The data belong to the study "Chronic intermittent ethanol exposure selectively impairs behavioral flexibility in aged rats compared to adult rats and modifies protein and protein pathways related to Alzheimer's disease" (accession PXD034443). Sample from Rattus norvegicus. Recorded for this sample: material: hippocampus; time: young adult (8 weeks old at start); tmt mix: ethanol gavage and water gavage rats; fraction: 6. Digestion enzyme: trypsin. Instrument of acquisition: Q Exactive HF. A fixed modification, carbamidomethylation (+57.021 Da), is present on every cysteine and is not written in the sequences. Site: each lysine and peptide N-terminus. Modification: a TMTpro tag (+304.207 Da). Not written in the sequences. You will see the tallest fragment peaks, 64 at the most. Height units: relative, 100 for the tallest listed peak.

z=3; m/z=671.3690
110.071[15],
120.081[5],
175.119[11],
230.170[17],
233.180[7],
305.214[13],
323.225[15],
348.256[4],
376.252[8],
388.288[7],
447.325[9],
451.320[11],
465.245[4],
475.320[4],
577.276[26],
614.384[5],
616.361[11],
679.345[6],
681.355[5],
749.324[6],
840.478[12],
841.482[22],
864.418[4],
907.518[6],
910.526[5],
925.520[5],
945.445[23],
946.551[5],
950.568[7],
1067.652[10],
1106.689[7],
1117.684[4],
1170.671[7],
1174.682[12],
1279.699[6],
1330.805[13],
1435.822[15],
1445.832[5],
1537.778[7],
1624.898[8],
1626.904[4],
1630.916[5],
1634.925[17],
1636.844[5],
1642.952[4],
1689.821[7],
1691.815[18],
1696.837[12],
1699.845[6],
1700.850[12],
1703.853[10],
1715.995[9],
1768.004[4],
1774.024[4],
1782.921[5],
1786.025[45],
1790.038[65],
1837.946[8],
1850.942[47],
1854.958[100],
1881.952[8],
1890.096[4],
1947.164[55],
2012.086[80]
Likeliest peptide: AVCKPVGDICER
Probability correct: 90%
Lower-ranked matches: none found
Matched intensity: 24%; Bond coverage: 6 of 11; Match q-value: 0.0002; Neutral mass: 2011.085 Da
Peaks accounted for: prec at 2012.086; y4 at 577.276; y8 at 945.445; b8 at 1435.822; cleaved tag at 305.214; y1 at 175.119; b4 at 1067.652; a2 at 447.325; b1 at 376.252; y10 at 1537.778; y6 at 749.324; y11 at 1636.844; b2 at 475.320; a1 at 348.256